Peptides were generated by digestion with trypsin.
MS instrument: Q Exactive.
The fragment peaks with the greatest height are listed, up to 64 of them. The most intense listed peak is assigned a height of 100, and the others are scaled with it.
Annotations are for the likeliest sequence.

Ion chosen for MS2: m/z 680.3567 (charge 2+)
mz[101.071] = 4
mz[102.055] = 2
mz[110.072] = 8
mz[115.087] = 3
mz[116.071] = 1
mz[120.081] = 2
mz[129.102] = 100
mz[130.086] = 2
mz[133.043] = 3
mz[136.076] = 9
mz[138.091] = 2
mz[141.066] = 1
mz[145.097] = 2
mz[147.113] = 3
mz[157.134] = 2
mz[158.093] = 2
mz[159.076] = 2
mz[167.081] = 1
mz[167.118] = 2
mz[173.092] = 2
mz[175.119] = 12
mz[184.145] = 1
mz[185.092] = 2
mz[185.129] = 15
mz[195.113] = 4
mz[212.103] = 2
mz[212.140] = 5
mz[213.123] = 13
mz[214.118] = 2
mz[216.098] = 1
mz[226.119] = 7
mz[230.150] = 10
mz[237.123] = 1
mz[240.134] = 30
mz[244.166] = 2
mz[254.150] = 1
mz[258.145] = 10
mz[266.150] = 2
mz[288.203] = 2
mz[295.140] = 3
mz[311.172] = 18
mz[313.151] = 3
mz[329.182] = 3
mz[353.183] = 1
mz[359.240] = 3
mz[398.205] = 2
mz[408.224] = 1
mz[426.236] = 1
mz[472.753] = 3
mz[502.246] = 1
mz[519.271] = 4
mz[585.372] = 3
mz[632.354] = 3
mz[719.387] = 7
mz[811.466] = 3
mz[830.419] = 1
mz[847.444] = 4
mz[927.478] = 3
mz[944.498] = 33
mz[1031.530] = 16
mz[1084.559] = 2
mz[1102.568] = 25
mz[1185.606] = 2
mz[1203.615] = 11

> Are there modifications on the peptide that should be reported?
Yes, report carbamidomethylation on the N-terminus and carbamidomethylation on C9.

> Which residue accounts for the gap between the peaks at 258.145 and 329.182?
The residue mass of alanine (A) is 71.037, which matches the gap of 71.037.

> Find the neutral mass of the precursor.
Mass (neutral) 1358.699 Da, computed as (m/z − 1.00728) × 2.

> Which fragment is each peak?
y1 +R at 175.119; y2 +L at 288.203; y3 +A at 359.240; y4 +C[Carbamidomethyl] at 519.271; y5 +L at 632.354; y6 +S at 719.387; y7 +Q at 847.444; y8 +P at 944.498; y8++ at 472.753; y9 +S at 1031.530; y10 +A at 1102.568; y11 +T at 1203.615; b2 +[Carbamidomethyl]-VT at 258.145; b3 +A at 329.182; y1-NH3 at 158.093; y4-NH3 at 502.246; y7-NH3 at 830.419; y8-NH3 at 927.478; y10-H2O at 1084.559; b2-H2O at 240.134; b3-H2O at 311.172; b4-H2O at 398.205; a1 at 129.102; a2 at 230.150; internal AS-H2O at 141.066; internal TA-CO at 145.097; internal AL-CO at 157.134; internal AS at 159.076; internal SP-H2O at 167.081; internal TA at 173.092; internal SP at 185.092; internal AL at 185.129; internal QS at 216.098; internal PQ at 226.119; internal SPQ-H2O at 295.140; internal SPQ at 313.151; internal PQSL at 426.236; imm(Q) at 101.071; imm(C(cam)) at 133.043

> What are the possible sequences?
* [Carbamidomethyl]-VTASPQSLC[Carbamidomethyl]ALR | good, 85%

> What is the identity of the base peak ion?
Assignment for m/z 129.102: a1, i.e. the first residue (V), charge 1+, minus CO.